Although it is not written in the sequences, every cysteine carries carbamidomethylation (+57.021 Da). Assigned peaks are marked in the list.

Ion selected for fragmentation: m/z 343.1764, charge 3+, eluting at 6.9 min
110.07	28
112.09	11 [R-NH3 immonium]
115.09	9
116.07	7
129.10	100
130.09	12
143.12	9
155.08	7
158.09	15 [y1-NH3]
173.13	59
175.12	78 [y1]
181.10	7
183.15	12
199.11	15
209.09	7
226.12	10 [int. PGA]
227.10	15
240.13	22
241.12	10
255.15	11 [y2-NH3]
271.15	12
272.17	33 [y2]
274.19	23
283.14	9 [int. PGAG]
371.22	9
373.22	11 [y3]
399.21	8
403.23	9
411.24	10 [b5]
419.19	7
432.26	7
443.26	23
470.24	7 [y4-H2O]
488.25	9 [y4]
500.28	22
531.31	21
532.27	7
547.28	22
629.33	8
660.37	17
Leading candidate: KPGAGEDTPR
Conf.: very likely, 90%
Alternative assignments: none
Precursor mass error: -2.0 ppm | Intensity explained: 28% | Protein: Cyclin-G-associated kinase (Gak, Q99KY4) | Residues: 840-849 | Residues whose order the peaks leave open: K1-G5

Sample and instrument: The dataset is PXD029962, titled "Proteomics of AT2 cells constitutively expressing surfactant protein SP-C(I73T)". The specimen is from Mus musculus. Recorded for this sample: strain: C57BL/6J; material: isolated lung alveolar type 2 cells; genotype: Sftpc I73T knock-in (I73T/CreERT). The digest was prepared with trypsin. The mass spectrometer used was Q Exactive HF, with HCD as the fragmentation method.